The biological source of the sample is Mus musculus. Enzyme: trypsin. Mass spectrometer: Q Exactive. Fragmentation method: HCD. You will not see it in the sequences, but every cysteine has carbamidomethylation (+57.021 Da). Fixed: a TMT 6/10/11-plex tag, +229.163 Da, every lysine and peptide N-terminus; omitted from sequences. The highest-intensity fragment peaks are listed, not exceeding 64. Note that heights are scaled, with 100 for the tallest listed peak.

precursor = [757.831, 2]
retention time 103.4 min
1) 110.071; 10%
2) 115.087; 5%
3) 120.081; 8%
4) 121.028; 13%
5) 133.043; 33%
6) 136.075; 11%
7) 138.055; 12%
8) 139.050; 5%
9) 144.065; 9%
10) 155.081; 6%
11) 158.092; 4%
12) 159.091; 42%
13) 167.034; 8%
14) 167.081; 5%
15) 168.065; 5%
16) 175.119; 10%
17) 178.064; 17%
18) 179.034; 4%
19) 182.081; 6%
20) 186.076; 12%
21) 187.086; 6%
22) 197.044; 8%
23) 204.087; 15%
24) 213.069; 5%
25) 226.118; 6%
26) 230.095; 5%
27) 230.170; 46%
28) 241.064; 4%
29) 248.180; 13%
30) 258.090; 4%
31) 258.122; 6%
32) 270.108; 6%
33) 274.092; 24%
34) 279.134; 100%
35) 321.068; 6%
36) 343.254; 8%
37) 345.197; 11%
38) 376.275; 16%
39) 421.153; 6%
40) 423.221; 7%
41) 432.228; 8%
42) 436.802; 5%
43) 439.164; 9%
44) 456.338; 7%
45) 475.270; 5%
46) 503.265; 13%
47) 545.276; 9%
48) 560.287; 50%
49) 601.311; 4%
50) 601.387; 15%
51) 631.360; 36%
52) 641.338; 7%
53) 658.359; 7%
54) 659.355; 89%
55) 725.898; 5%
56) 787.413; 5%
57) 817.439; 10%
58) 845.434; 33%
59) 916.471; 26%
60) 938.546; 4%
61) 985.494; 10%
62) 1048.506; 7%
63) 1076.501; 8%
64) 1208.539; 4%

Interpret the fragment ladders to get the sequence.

A precursor at m/z 757.831 with charge 2+ means a neutral mass of 1513.647 Da.

Start at 19.018 (water plus a proton) and follow the y series from the C-terminus:
y1 182.081: +163.063 = Y
y2 279.134: +97.053 = P
y3 439.164: +160.030 = C(+57.02)
Going from the last y ion to the whole peptide (MH+): 1075.49 = an unread stretch

b-ion series, N-terminus onward, starting at 1.007 (a proton):
b1 345.197: +344.190 = D with the terminal +229.16
b2 432.228: +87.031 = S
b3 503.265: +71.037 = A
b4 560.287: +57.022 = G
b5 659.355: +99.068 = V
b6 845.434: +186.079 = W
b7 916.471: +71.037 = A
b8 1076.501: +160.030 = C(+57.02)
Going from the last b ion to the whole peptide (MH+ minus water): 420.14 = an unread stretch

Matched peptide: DSAGVWACCPY. Calculated mass: 1513.653 Da.

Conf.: 99%
Assignments: 182.081 (y1) | 279.134 (y2) | 439.164 (y3) | 345.197 (b1) | 432.228 (b2) | 503.265 (b3) | 560.287 (b4) | 659.355 (b5) | 845.434 (b6) | 916.471 (b7) | 1076.501 (b8) | 421.153 (y3-H2O) | 641.338 (b5-H2O) | 475.270 (a3) | 631.360 (a5) | 817.439 (a6) | 1048.506 (a8) | 230.095 (int(CP-CO)) | 258.090 (int(CP)) | 258.122 (int(WA)) | 321.068 (int(CC)) | 133.043 (immonium C(cam)) | 136.075 (immonium Y) | 159.091 (immonium W) | 230.170 (cleaved tag)